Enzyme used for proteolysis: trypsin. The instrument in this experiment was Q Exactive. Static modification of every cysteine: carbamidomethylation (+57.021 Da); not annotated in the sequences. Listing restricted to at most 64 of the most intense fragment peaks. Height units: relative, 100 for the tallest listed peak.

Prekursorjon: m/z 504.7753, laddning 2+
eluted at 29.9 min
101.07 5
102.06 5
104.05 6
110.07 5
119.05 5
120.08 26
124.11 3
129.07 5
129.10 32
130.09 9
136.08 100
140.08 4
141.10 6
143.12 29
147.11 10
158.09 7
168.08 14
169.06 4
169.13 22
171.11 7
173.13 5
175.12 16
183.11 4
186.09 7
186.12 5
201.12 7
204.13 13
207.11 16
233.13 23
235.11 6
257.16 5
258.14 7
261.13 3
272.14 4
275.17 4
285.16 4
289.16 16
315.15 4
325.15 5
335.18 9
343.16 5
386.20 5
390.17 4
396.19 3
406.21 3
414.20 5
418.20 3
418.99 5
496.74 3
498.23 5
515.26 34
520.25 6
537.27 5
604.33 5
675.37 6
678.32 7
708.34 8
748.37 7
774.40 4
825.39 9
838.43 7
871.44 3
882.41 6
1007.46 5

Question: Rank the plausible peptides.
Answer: AVYASLEQK [high]

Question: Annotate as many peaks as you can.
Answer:
101.07	immonium Q
102.06	immonium E
129.10	y1-18
130.09	y1-17
136.08	immonium Y
143.12	a2
147.11	y1
171.11	b2
257.16	y2-18
258.14	y2-17
275.17	y2
386.20	y3-18
604.33	y5
675.37	y6
838.43	y7
Likely also present: QGFYPENR, 2+, precursor 505.74. Ions: y1 175.12, b2 186.09, y2 289.16, y3 418.20, y4 515.26, y5 678.32, y6 825.39, y7 882.41